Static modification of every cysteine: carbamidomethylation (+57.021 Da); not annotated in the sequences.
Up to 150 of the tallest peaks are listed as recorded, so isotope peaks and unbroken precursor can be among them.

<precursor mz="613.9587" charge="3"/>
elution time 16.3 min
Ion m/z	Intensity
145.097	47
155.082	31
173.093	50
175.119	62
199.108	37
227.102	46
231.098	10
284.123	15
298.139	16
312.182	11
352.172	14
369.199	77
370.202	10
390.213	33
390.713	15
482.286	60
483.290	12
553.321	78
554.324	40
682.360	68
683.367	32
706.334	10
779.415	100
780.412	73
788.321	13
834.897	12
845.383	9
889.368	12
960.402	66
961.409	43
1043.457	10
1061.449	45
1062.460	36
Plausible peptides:
1. ATEQGRSDDTPEAIGHR - near certain, 99%
Modifications: none; Formula: C73H118N26O30; Theoretical neutral mass: 1838.8507 Da; Intensity explained: 95%; Observed mass: 1838.854 Da
Labelled peaks:
mz,ion
175.119,y(1)
312.182,y(2)
369.199,y(3)
482.286,y(4)
553.321,y(5)
682.360,y(6)
779.415,y(7)
390.213,y(7)^2
173.093,b(2)
845.383,b(8)
960.402,b(9)
1061.449,b(10)
352.172,y(3)-17
155.082,b(2)-18
284.123,b(3)-18
145.097,a(2)
199.108,TP internal
227.102,PE internal
231.098,TE internal
298.139,PEA internal
370.202,y(3) 13C
390.713,y(7)^2 13C
483.290,y(4) 13C
554.324,y(5) 13C
683.367,y(6) 13C
780.412,y(7) 13C
961.409,b(9) 13C
1062.460,b(10) 13C

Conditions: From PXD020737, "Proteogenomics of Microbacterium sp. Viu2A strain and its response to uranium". Sampled organism(s): Microbacterium sp. Sample details: strain: Viu2A. The enzyme used for digestion was trypsin. Acquired on Q Exactive HF.